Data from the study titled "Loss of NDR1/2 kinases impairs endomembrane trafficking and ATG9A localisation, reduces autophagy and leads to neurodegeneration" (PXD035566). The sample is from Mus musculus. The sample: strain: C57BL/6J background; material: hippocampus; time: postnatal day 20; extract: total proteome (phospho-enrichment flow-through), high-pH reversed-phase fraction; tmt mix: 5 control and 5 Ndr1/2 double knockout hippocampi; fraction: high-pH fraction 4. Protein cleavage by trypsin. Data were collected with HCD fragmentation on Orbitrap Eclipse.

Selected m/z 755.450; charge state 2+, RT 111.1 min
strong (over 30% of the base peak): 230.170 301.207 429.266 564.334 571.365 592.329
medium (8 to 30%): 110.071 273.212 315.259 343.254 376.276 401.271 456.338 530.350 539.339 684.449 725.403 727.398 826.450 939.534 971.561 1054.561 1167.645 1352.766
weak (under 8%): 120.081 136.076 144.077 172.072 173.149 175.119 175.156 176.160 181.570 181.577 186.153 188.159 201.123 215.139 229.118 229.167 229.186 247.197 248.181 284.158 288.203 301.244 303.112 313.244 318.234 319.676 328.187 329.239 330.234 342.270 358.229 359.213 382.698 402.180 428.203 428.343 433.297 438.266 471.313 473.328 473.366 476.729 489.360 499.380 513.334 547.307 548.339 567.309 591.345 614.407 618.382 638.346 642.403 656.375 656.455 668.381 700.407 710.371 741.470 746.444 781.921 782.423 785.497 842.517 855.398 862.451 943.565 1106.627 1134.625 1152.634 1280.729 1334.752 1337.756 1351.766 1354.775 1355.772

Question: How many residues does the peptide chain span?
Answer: 9 residues in total.

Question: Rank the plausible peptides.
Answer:
  [TMT6plex]-LLDITGEYK[TMT6plex] | 0.99

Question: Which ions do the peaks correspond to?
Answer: {"y1": 376.276, "y2": 539.339, "y3": 668.381, "y4": 725.403, "y5": 826.450, "y6": 939.534, "y7": 1054.561, "y8": 1167.645, "b1": 343.254, "b2": 456.338, "b3": 571.365, "b4": 684.449, "b5": 785.497, "b6": 842.517, "b7": 971.561, "b8": 1134.625, "a1": 315.259, "a2": 428.343, "a4": 656.455, "a7": 943.565, "a8": 1106.627, "prec-H2O++": 746.444, "Imm-Y": 136.076, "whole tag": 230.170}

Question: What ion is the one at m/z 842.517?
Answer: At m/z 842.517: b6, corresponding to the first 6 residues (LLDITG), charge 1+.

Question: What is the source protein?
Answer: Monocarboxylate transporter 2 (Slc16a7, O70451), residues 395 to 403.